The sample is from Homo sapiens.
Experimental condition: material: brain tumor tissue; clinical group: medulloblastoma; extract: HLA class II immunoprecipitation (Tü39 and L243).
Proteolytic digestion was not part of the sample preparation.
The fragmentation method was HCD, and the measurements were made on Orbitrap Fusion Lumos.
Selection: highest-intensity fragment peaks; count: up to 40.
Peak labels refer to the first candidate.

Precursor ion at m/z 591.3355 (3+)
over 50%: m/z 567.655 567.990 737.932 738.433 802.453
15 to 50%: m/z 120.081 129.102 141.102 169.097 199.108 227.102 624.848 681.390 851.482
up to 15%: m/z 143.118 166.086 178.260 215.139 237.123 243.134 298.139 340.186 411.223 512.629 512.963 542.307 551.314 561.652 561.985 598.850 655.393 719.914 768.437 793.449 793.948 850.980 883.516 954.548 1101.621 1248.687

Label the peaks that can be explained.
immonium F 120.081, a2 141.102, y1 166.086, b2 169.097, internal-PE-CO 199.108, internal-EL-CO 215.139, internal-PE 227.102, y2 237.123, internal-EL 243.134, b3 298.139, internal-PEL 340.186, b4 411.223, y9²⁺ 551.314, y14³⁺ 567.655, y14³⁺ 13C 567.990, y10²⁺ 624.848, y11²⁺ 681.390, y12²⁺ 737.932, y12²⁺ 13C 738.433, b13²⁺ 768.437, y13-H2O²⁺ 793.449, y13-H2O²⁺ 13C 793.948, y13²⁺ 802.453, y14²⁺ 850.980, y14²⁺ 13C 851.482, y7 883.516, y8 954.548, y9 1101.621, y10 1248.687

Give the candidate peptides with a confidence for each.
APELLFFAKRYKAAF
Assignment confidence: 0.99